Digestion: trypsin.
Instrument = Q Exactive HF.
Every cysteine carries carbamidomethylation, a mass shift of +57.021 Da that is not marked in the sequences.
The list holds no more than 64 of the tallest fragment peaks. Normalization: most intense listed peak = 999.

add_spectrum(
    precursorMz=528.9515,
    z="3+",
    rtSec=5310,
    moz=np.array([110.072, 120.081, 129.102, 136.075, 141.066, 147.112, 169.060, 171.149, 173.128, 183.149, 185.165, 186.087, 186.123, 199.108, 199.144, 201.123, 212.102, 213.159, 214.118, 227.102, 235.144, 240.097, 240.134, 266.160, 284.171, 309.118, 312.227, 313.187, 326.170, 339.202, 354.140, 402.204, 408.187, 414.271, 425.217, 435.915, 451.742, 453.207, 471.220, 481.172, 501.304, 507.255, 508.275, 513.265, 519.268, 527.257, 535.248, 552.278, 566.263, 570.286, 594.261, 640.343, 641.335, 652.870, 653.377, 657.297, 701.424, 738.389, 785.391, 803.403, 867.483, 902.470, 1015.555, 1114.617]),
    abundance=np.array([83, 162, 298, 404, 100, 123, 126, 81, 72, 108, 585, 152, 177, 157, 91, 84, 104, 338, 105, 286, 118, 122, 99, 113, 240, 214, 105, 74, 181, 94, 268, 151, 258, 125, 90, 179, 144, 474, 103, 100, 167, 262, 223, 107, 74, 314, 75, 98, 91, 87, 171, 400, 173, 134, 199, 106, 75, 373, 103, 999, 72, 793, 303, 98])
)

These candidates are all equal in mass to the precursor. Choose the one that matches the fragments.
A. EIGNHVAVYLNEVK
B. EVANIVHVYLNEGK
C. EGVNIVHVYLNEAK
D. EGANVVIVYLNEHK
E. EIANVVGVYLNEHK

Option D.

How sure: almost certain, 99%
Labelled peaks:
- 110.072: imm. H
- 129.102: y1-H2O
- 136.075: imm. Y
- 147.112: y1
- 169.060: b2-H2O
- 171.149: int VV-CO
- 185.165: int VI-CO
- 186.087: int AN
- 186.123: int NV-CO
- 199.144: int VV
- 213.159: int VI
- 214.118: int NV
- 240.097: b3-H2O
- 266.160: y2-H2O
- 284.171: y2
- 312.227: int VVI
- 313.187: int NVV
- 354.140: b4-H2O
- 402.204: y6 2+
- 451.742: y7 2+
- 453.207: b5-H2O
- 471.220: b5
- 508.275: y8 2+
- 527.257: y4
- 552.278: b6-H2O
- 570.286: b6
- 640.343: y5
- 785.391: y6-H2O
- 803.403: y6
- 902.470: y7
- 1015.555: y8
- 1114.617: y9